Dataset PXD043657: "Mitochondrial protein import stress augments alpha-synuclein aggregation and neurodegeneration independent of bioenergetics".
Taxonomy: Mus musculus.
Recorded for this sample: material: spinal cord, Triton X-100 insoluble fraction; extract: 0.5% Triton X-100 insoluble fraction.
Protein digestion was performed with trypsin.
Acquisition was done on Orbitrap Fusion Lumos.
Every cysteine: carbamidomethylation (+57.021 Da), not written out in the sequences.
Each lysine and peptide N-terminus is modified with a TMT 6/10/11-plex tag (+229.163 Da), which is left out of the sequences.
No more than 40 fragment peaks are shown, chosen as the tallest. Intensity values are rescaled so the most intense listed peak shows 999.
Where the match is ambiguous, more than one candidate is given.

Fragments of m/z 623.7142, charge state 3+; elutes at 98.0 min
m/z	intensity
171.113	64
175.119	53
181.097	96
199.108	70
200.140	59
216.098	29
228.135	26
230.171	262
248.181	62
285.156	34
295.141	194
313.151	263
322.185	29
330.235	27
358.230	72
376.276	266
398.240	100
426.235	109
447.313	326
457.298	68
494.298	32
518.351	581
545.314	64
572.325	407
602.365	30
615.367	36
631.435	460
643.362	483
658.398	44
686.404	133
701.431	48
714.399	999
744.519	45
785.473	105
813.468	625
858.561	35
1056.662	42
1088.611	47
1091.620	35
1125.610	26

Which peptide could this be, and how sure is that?
- GAVDAAVPTNIIAAK - secure

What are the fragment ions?
y1: 376.276
y2: 447.313
y3: 518.351
y4: 631.435
y5: 744.519
y6: 858.561
y8: 1056.662
b2: 358.230
b3: 457.298
b4: 572.325
b5: 643.362
b6: 714.399
b7: 813.468
b10: 1125.610
a2: 330.235
a5: 615.367
a6: 686.404
a7: 785.473
int. AV: 171.113
int. PT-18: 181.097
int. PT: 199.108
int. NI-28: 200.140
int. TN: 216.098
int. NI: 228.135
int. PTN-18: 295.141
int. PTN: 313.151
int. PTNI: 426.235
tag ion: 230.171

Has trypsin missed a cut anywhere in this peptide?
Count: 0.